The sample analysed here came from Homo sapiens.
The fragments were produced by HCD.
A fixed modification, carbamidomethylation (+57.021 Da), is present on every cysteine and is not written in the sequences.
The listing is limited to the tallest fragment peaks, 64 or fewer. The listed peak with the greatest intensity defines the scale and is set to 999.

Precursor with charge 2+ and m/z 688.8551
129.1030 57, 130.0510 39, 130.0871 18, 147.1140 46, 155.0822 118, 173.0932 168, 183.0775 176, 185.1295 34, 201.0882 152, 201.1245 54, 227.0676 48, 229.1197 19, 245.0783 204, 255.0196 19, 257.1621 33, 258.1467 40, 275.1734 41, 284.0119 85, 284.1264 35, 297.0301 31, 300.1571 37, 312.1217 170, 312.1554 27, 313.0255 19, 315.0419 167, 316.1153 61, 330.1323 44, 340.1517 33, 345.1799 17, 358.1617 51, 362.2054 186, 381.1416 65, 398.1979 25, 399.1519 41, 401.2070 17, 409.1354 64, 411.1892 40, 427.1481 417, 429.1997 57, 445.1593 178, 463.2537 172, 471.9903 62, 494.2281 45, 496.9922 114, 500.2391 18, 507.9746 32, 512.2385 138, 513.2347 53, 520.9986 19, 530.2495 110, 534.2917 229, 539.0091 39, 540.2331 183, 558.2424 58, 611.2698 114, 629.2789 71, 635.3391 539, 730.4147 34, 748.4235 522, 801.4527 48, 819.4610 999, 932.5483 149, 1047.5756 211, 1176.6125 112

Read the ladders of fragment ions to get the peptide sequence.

With a charge of 2+, the precursor at m/z 688.8551 amounts to 1375.696 Da as a neutral molecule.

Here is the y series, read from the C-terminus and starting from water plus a proton (19.018):
y1 147.1140: +128.0962 = K
y2 275.1734: +128.0594 = Q
y3 362.2054: +87.0320 = S
y4 463.2537: +101.0483 = T
y5 534.2917: +71.0380 = A
y6 635.3391: +101.0474 = T
y7 748.4235: +113.0844 = L/I
y8 819.4610: +71.0375 = A
y9 932.5483: +113.0873 = L/I
y10 1047.5756: +115.0273 = D
y11 1176.6125: +129.0369 = E
Gap from the last y ion to MH+: 200.09 = a gap that fits A + E (order open)

b ions: N-terminus first, starting mass one proton (1.007):
b2 201.0882: +200.0809 = a gap that fits A + E (order open)
b3 330.1323: +129.0441 = E
b4 445.1593: +115.0270 = D
b5 558.2424: +113.0831 = L/I
b6 629.2789: +71.0365 = A

From these steps alone: <200.0809>EDLALTATSQK. Read L as L or I.

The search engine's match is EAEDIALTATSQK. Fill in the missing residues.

- EA: calculated 200.080, observed 200.0809
The whole peptide comes to 1375.683 Da, against 1375.696 measured.

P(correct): 0.99
Ions assigned:
| m/z | ion |
|---|---|
| 819.4610 | y8 |
| 635.3391 | y6 |
| 748.4235 | y7 |
| 427.1481 | b4-H2O |
| 534.2917 | y5 |
| 1047.5756 | y10 |
| 245.0783 | internal ED |
| 362.2054 | y3 |
| 540.2331 | b5-H2O |
| 445.1593 | b4 |
| 183.0775 | b2-H2O |
| 463.2537 | y4 |
| 312.1217 | b3-H2O |
| 173.0932 | a2 |
| 201.0882 | b2 |
| 932.5483 | y9 |
| 611.2698 | b6-H2O |
| 1176.6125 | y11 |
| 530.2495 | a5 |
| 629.2789 | b6 |
| 316.1153 | internal AED |
| 558.2424 | b5 |
| 429.1997 | internal AEDI |
| 129.1030 | y1-H2O |
| 201.1245 | internal DI-CO |
| 358.1617 | internal EDI |
| 801.4527 | y8-H2O |
| 227.0676 | internal ED-H2O |
| 147.1140 | y1 |
| 330.1323 | b3 |
| 275.1734 | y2 |
| 258.1467 | y2-NH3 |
| 300.1571 | internal DIA |
| 730.4147 | y7-H2O |
| 185.1295 | internal IA |
| 340.1517 | internal EDI-H2O |
| 257.1621 | y2-H2O |
| 229.1197 | internal DI |
| 130.0871 | y1-NH3 |
| 345.1799 | y3-NH3 |